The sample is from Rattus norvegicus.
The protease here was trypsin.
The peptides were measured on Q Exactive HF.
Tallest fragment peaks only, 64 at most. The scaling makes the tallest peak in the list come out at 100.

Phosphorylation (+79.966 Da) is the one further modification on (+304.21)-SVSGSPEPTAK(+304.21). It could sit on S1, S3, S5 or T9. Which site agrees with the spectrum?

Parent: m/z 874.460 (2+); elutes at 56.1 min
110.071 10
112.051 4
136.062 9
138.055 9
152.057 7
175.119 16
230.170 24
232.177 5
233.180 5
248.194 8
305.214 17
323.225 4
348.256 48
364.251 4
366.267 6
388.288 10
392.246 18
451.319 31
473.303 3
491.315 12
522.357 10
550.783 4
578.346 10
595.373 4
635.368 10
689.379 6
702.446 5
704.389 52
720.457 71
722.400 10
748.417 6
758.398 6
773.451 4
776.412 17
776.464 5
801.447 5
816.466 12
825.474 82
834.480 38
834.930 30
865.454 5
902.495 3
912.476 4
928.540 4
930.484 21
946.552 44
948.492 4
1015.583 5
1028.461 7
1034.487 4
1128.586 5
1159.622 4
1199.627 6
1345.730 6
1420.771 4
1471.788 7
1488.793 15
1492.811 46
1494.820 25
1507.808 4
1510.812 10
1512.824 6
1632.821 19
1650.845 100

The site is S5, and the peptide is written (+304.21)-SVSGS(+79.97)PEPTAK(+304.21). Judged by b3 at 578.346 and b4 at 635.368, the fit is to S5 and not to S3. There is a fit between b1 at 392.246, b2 at 491.315 and b4 at 635.368 and S5, and none between b1 at 392.246, b2 at 491.315 and b4 at 635.368 and S1. On the basis of y4 at 720.457, y6 at 946.552 and b7 at 1028.461, the site that fits is S5, not T9.

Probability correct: 99%
Ions assigned:
ion	m/z
tag ion	305.214
a1	364.251
b1	392.246
y1	451.319
b2-H2O	473.303
b2	491.315
y2	522.357
b3	578.346
b4	635.368
y4-H2O	702.446
b5-H3PO4	704.389
y4	720.457
b6-H3PO4	801.447
parent-H3PO4 2+	825.474
parent-H2O 2+	865.454
y6-H2O	928.540
b7-H3PO4	930.484
y6	946.552
y7-H3PO4	1015.583
b7	1028.461
b9-H3PO4	1128.586
y9-H3PO4	1159.622
b10-H3PO4	1199.627